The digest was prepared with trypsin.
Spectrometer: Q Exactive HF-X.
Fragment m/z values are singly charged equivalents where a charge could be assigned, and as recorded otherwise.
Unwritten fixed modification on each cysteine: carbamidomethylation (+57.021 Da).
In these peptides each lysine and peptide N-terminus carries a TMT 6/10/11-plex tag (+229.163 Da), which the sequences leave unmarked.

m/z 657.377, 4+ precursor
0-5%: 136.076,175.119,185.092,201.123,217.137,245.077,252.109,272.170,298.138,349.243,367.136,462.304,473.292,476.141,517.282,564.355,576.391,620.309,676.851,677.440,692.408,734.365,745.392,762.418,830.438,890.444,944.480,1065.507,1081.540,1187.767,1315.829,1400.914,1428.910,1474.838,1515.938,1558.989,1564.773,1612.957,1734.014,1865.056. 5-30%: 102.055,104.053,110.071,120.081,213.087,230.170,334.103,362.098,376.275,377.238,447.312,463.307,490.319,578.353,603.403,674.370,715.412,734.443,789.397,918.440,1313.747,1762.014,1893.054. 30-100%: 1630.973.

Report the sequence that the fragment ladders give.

With m/z 657.377 and charge 4+, the precursor has a neutral mass of 2625.479 Da.

y series read C-terminus first; origin at water plus a proton (19.018):
y1 376.275: +357.257 = K(+229.16)
y2 490.319: +114.044 = N
y3 603.403: +113.084 = L/I
y4 734.443: +131.040 = M
Whole peptide (MH+) minus the last y ion: 1892.04 = a gap, left open

From a start of one proton (1.007), the b ions read from the N-terminal end:
b? 1187.767: +1186.760 = a gap, left open
b? 1315.829: +128.062 = Q
b? 1428.910: +113.081 = L/I
b? 1515.938: +87.028 = S
b? 1630.973: +115.035 = D
b? 1762.014: +131.041 = M
b? 1893.054: +131.040 = M

Putting the steps together: [gap 1186.760]QLSDMMMLNK. This is not a full sequence. Any L could be I.

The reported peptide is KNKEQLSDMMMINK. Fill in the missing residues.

Gap 1186.760 -> [TMT6plex]-K[TMT6plex]NK[TMT6plex]E (1186.764)
Whole peptide: calculated 2625.483 Da, measured 2625.479.

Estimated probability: 0.99
Peak labels: 376.275 -> y1 +K, 490.319 -> y2 +N, 603.403 -> y3 +I, 734.443 -> y4 +M, 1187.767 -> b4, 1315.829 -> b5 +Q, 1428.910 -> b6 +L, 1515.938 -> b7 +S, 1630.973 -> b8 +D, 1762.014 -> b9 +M, 1893.054 -> b10 +M, 473.292 -> y2-NH3, 1612.957 -> b8-H2O, 1400.914 -> a6, 1734.014 -> a9, 1865.056 -> a10, 1313.747 -> p 2+, 201.123 -> int. LS, 102.055 -> immonium E, 104.053 -> immonium M, 230.170 -> tag ion